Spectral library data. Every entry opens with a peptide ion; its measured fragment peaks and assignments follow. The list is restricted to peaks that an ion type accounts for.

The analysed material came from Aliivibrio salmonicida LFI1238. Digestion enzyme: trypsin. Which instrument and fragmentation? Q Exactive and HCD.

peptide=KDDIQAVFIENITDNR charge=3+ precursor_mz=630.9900
(158.092;48) y1-NH3
(175.119;215) y1
(187.144;45) int. IT-CO
(197.129;54) int. IT-H2O
(200.139;109) int. NI-CO
(201.123;90) int. DI-CO
(215.139;118) int. IT
(226.082;103) int. EN-H2O
(228.134;61) int. NI
(229.119;55) int. DI
(233.165;235) int. FI-CO
(243.134;138) int. IE
(244.093;114) int. EN
(244.129;83) b2
(261.160;128) int. FI
(272.136;183) y2-NH3
(289.162;1000) y2
(299.171;44) int. QAV
(300.653;75) b5++
(318.180;43) int. AVF
(357.177;98) int. DIQ
(359.156;64) b3
(385.705;50) b7++
(390.201;48) int. FIE
(404.189;173) y3
(444.246;65) a4
(472.239;89) b4
(488.211;73) y4-NH3
(489.267;47) int. VFIE
(505.237;741) y4
(600.299;134) b5
(618.321;270) y5
(671.336;397) b6
(715.336;111) y6-NH3
(732.363;488) y6
(742.407;45) a7
(753.380;53) b7-NH3
(770.404;545) b7
(843.393;99) y7-H2O
(844.381;180) y7-NH3
(861.405;425) y7
(917.472;454) b8
(957.461;73) y8-NH3
(974.489;145) y8
(1030.559;89) b9
(1104.528;48) y9-NH3
(1105.537;54) y9-NH3 isotope
(1121.560;123) y9
(1159.609;49) b10
(1273.652;49) b11
ID confidence: 99%

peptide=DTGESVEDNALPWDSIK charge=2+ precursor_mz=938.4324
(129.102;147) y1-H2O
(130.086;62) y1-NH3
(147.113;103) y1
(157.134;82) int. AL-CO
(159.077;52) int. TG
(159.092;35) immonium W
(159.113;48) int. SV-CO
(169.097;32) int. SV-H2O
(173.129;34) int. SI-CO
(183.149;81) int. LP-CO
(185.129;102) int. AL
(187.071;144) int. GE
(187.108;45) int. SV
(189.087;89) a2
(199.071;153) b2-H2O
(201.123;42) int. SI
(211.144;80) int. LP
(217.082;165) b2
(229.119;39) int. VE
(230.077;30) int. DN
(256.093;256) b3-H2O
(256.144;49) int. PW-CO
(260.197;40) y2
(270.109;29) int. TGE-H2O
(274.103;148) b3
(284.139;84) int. PW
(288.119;76) int. TGE
(301.115;40) int. DNA
(341.109;41) int. EDN-H2O
(347.229;141) y3
(359.120;32) int. EDN
(375.150;45) a4
(385.135;72) b4-H2O
(399.166;217) int. PWD
(403.145;72) b4
(430.155;33) int. EDNA
(431.178;29) int. SVED
(462.256;122) y4
(472.167;77) b5-H2O
(486.199;138) int. PWDS
(490.178;43) b5
(571.236;51) b6-H2O
(599.283;52) int. PWDSI
(648.336;50) y5
(727.378;50) y6-H2O
(745.388;1000) y6
(858.472;147) y7
(929.510;61) y8
(1018.394;43) b10
(1043.553;64) y9
(1158.578;97) y10
(1269.612;35) y11-H2O
(1287.622;133) y11
(1386.692;42) y12
(1473.722;41) y13
ID confidence: 99%